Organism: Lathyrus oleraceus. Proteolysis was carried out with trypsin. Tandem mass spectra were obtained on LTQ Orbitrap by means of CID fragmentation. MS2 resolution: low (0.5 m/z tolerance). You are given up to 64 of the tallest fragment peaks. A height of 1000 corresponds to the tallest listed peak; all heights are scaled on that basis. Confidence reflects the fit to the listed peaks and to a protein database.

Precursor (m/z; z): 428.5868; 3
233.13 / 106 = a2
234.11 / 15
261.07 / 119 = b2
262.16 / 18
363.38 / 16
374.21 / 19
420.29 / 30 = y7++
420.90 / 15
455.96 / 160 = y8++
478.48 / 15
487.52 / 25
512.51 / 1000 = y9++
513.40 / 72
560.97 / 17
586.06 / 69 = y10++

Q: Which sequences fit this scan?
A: LFLANPDLPKR (confidence 85%); else LFIANPDLPKR (confidence 15%)